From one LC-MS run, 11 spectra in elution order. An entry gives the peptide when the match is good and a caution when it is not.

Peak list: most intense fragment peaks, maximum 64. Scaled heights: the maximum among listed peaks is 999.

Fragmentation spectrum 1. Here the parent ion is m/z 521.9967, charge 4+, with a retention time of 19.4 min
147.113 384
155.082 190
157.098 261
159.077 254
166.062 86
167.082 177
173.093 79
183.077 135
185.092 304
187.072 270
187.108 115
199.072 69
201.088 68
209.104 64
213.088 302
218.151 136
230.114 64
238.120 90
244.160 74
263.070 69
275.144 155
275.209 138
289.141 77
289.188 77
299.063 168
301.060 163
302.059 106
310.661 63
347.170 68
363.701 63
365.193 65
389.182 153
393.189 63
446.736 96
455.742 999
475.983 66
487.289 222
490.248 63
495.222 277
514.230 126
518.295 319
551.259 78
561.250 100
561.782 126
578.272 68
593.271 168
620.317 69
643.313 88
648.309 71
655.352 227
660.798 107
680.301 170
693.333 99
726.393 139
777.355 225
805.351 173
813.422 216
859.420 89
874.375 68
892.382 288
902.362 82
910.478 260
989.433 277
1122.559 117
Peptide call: ADPSGPTHAEPDPSAHTQAAK 99%
Marked peaks: 147.113 is y1, 159.077 is a2, 187.072 is b2, 218.151 is y2, 289.188 is y3, 363.701 is y7^2, 393.189 is int. GPTH, 446.736 is y9-18^2, 455.742 is y9^2, 518.295 is y5, 561.782 is y11^2, 655.352 is y6, 680.301 is b14^2, 726.393 is y7, 813.422 is y8, 910.478 is y9, 1122.559 is y11

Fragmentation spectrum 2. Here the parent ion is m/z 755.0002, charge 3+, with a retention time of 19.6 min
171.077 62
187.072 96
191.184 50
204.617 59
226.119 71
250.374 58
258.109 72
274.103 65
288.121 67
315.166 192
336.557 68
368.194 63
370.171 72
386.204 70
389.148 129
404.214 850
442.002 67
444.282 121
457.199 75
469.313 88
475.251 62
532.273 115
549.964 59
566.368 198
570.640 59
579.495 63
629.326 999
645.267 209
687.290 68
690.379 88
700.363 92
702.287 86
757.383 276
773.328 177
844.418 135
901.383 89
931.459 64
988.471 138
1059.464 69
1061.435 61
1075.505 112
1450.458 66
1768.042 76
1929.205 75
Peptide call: GAP(+15.99)GAM(+15.99)GAQGATGESGSSGAPGAP(+15.99)GSK 60%; or anything else 40%
Marked peaks: 171.077 is int. P(+15.99)G, 187.072 is int. GE, 226.119 is int. GAP, 258.109 is int. P(+15.99)GS, 274.103 is int. GES, 288.121 is int. TGE, 315.166 is y7^2, 370.171 is b5, 386.204 is y4-18, 389.148 is int. P(+15.99)GAM(+15.99), 404.214 is y4, 475.251 is y5, 532.273 is y6, 629.326 is y7, 645.267 is b8, 700.363 is y8, 757.383 is y9, 773.328 is b9, 844.418 is y10, 901.383 is b11, 988.471 is y12, 1075.505 is y13

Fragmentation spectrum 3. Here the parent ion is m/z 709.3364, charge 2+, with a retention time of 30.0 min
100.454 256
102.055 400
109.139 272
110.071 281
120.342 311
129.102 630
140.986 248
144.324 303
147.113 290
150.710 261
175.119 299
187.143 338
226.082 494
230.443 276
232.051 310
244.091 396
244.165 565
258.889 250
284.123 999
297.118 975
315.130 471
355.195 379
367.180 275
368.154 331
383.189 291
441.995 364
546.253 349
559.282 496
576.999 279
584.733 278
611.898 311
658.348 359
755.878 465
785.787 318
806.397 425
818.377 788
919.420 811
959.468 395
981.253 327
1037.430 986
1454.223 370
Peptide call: ENAALTC(+57.02)VSGGNPK 90%
Marked peaks: 102.055 is a1, 129.102 is y1-18, 147.113 is y1, 226.082 is b2-18, 244.091 is b2, 244.165 is y2, 297.118 is b3-18, 315.130 is b3, 368.154 is b4-18, 559.282 is y6, 658.348 is y7, 818.377 is y8, 919.420 is y9

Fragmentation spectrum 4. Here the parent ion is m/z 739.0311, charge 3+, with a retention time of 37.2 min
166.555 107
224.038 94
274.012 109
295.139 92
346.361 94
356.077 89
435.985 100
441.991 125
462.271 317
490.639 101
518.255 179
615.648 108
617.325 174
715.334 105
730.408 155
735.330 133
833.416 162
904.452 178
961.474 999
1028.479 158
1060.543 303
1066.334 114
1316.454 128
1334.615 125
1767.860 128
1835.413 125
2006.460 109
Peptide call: AAQNSKDPNTQVGACIVNQEK 90%
Marked peaks: 518.255 is y4, 617.325 is y5, 715.334 is b7, 730.408 is y6, 833.416 is y7, 904.452 is y8, 961.474 is y9, 1060.543 is y10

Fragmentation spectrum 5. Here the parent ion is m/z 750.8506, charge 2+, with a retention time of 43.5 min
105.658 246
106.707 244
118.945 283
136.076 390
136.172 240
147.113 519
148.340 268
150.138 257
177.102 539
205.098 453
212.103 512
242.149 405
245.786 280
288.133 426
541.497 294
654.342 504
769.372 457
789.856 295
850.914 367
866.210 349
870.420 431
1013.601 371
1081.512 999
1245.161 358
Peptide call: GFTNPNTN(+0.98)GSVTYK 90%
Marked peaks: 136.076 is imm Y, 147.113 is y1, 177.102 is a2, 205.098 is b2, 212.103 is int. NP, 288.133 is b3-18, 654.342 is y6, 769.372 is y7, 870.420 is y8, 1081.512 is y10

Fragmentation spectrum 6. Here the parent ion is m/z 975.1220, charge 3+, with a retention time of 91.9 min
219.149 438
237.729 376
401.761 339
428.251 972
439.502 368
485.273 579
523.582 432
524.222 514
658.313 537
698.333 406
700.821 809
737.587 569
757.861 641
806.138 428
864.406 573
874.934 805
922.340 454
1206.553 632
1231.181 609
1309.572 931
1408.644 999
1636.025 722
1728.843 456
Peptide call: VFDYNGPREQHGIVDYMSEQAGPPSK picked at isotope +2 90%
Marked peaks: 219.149 is a2, 428.251 is y4, 485.273 is y5, 700.821 is b12^2, 864.406 is b15^2, 1206.553 is b10, 1309.572 is y12, 1408.644 is y13

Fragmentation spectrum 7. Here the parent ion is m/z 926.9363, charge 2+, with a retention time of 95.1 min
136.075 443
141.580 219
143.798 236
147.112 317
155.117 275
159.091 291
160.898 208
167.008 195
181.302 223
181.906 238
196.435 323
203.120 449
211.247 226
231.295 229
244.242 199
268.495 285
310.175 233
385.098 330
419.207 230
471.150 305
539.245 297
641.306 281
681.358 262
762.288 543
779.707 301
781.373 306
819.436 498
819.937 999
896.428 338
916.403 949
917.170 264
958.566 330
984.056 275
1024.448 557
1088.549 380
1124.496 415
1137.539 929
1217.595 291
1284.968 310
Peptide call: ISNGDDILNEEINDYK picked at isotope +1 90%
Marked peaks: 136.075 is imm Y, 147.112 is y1, 310.175 is y2, 539.245 is y4, 781.373 is y6, 1024.448 is y8, 1137.539 is y9

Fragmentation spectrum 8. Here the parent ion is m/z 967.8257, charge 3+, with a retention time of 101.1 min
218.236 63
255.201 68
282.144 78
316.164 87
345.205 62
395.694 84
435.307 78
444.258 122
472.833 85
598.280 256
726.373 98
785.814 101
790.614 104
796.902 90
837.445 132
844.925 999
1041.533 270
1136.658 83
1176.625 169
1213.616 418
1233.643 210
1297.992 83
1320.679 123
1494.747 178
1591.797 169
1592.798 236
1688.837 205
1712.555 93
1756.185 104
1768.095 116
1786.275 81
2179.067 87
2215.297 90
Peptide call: ATPAFKPPSSSAAPPSSSGPIESTFDVIR 90%
Marked peaks: 282.144 is int. PPS, 316.164 is int. PAF, 444.258 is int. PAFK, 837.445 is y7, 844.925 is y16^2, 1176.625 is y10, 1213.616 is b13, 1233.643 is y11, 1320.679 is y12, 1494.747 is b16, 1591.797 is y15, 1592.798 is y15 iso1, 1688.837 is y16

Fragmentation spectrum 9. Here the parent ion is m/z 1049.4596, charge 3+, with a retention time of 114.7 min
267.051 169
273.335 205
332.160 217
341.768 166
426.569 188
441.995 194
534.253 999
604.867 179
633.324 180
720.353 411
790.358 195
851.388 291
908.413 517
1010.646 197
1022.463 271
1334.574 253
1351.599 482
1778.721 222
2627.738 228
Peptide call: VSYASDGLDGM(+15.99)AGSFYGVGGTNNGMSVSGNEK picked at isotope +2 60%; or anything else 40%
Marked peaks: 332.160 is b3-18, 534.253 is y5, 633.324 is y6, 720.353 is y7, 851.388 is y8, 908.413 is b9, 1022.463 is y10, 1334.574 is y14-17, 1351.599 is y14

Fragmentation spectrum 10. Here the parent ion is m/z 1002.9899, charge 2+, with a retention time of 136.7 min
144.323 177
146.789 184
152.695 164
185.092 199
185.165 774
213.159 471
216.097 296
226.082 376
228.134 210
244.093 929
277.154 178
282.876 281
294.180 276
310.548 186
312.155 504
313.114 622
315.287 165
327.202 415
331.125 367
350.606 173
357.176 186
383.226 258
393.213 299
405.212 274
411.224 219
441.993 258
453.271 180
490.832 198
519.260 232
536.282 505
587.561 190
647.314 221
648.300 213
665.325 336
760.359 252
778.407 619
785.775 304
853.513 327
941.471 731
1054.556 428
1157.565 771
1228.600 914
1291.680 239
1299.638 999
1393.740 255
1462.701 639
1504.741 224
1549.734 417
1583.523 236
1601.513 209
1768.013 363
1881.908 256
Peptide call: VLNESYAACLYLENQFK 99%
Marked peaks: 185.165 is a2, 213.159 is b2, 216.097 is int. NE-28, 226.082 is int. NE-18, 228.134 is int. LN, 244.093 is int. NE, 277.154 is y2-17, 294.180 is y2, 313.114 is int. NES-18, 327.202 is b3, 331.125 is int. NES, 357.176 is int. LNE, 405.212 is y3-17, 519.260 is y4-17, 536.282 is y4, 647.314 is y5-18, 648.300 is y5-17, 665.325 is y5, 778.407 is y6, 941.471 is y7, 1054.556 is y8, 1157.565 is y9, 1228.600 is y10, 1299.638 is y11, 1462.701 is y12, 1549.734 is y13

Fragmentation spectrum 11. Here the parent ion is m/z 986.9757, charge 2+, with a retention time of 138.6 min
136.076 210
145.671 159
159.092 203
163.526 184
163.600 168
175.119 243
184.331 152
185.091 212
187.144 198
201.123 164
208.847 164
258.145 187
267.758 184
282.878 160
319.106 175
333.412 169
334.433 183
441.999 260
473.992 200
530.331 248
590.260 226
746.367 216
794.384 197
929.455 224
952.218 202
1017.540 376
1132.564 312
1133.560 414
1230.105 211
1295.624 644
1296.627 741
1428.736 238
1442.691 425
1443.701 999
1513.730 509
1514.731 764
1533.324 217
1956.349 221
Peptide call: SNSGLAFYDWETAELIR picked at isotope +1 85%; or anything else 15%
Marked peaks: 136.076 is imm Y, 159.092 is imm W, 175.119 is y1, 258.145 is int. SGL, 530.331 is y4, 1017.540 is y8, 1132.564 is y9, 1133.560 is y9 iso1, 1295.624 is y10, 1296.627 is y10 iso1, 1442.691 is y11, 1443.701 is y11 iso1, 1513.730 is y12, 1514.731 is y12 iso1

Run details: The sample material stems from Sparus aurata. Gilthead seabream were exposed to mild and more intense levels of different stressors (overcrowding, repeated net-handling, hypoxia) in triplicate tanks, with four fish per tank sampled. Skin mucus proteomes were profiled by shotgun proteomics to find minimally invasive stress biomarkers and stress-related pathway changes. Experimental condition: material: skin mucus; treatment: hypoxia. Enzyme used for proteolysis: trypsin. Mass spectrometer: Q Exactive.